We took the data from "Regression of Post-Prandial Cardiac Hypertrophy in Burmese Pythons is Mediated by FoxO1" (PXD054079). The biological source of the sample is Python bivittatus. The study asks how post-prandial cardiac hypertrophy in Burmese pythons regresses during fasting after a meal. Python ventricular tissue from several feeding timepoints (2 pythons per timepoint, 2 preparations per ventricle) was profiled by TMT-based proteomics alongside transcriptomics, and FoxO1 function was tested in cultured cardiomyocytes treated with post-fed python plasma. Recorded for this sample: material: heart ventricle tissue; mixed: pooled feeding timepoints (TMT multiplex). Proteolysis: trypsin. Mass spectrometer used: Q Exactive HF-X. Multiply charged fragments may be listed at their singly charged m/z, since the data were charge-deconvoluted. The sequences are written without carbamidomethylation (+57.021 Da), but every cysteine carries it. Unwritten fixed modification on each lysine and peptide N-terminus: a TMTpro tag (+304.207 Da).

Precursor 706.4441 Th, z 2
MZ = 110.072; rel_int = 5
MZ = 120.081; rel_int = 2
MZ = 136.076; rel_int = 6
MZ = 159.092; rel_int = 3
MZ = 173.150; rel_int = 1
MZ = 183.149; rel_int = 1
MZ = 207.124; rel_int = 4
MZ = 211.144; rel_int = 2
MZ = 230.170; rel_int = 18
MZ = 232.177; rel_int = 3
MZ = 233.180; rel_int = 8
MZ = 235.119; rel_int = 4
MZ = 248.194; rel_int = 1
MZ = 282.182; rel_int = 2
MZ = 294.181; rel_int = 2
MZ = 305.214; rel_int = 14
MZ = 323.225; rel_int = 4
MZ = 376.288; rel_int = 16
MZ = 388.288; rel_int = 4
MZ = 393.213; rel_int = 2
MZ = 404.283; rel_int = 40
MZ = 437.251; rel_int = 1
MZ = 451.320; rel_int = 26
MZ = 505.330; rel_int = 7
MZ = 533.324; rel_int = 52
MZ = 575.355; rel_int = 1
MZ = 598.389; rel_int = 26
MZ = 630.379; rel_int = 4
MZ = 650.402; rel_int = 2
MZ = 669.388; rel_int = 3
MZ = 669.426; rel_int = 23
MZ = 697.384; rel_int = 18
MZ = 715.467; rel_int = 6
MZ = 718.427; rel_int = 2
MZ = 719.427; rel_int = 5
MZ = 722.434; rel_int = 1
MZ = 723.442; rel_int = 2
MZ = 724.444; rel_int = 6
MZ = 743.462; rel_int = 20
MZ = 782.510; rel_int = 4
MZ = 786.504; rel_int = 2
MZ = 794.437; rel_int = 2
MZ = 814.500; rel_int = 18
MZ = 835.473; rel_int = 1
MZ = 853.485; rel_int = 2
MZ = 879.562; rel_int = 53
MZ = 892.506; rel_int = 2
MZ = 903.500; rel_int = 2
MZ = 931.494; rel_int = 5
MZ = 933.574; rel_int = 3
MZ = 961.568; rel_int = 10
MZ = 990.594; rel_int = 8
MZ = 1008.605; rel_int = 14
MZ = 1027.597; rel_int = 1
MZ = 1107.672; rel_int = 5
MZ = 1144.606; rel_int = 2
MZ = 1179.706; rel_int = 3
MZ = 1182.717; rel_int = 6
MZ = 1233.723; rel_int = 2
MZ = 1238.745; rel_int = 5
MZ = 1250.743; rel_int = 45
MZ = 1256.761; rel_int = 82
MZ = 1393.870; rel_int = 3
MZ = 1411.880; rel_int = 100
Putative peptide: VEPLAFK, 99%
Molecular formula: C55[13C]14H112N10[15N]4O16; Calculated monoisotopic mass: 1410.8732 Da; Precursor mass error: +0.3 ppm; Share of listed intensity explained: 62%; Backbone bonds with an ion: 6 of 6; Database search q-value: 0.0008; Order not shown by the fragments: none
What each peak is: y1 at 451.320, y2 at 598.389, y3 at 669.426, y4 at 782.510, y5 at 879.562, y6 at 1008.605, b1 at 404.283, b2 at 533.324, b3 at 630.379, b4 at 743.462, b5 at 814.500, b6 at 961.568, y6-H2O at 990.594, a1 at 376.288, a2 at 505.330, a4 at 715.467, a5 at 786.504, a6 at 933.574, prec at 1411.880, internal-PL-CO at 183.149, internal-PL at 211.144, internal-PLA at 282.182, F immonium at 120.081, intact tag at 305.214